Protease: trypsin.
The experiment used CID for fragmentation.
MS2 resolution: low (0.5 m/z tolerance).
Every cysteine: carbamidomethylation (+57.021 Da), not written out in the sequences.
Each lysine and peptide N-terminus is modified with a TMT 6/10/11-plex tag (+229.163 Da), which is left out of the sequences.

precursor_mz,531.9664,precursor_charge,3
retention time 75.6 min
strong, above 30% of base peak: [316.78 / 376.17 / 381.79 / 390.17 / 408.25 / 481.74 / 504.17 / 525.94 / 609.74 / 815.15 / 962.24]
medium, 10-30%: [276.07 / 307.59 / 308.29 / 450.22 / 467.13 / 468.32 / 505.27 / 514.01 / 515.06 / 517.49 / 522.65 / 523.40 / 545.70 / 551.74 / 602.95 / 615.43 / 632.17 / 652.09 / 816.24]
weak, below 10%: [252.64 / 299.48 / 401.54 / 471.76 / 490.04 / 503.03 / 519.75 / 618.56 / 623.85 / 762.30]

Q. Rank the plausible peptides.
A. FQFYFQQK
Estimated probability: 99%

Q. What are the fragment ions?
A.
252.64 y2++
316.78 y3++
376.17 y1
390.17 y4++
408.25 b4++
471.76 y5++
481.74 b5++
504.17 y2
505.27 y2 M+1
525.94 precursor-H2O+++
545.70 b6++ or y6++
609.74 b7++ or y7++
632.17 y3
652.09 b3
815.15 b4
816.24 b4 M+1
962.24 b5

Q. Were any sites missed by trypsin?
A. No, none.

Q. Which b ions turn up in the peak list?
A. b3, b4 and b5.

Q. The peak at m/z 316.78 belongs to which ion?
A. That peak, m/z 316.78, is y3++: the last 3 residues (QQK), charge 2+.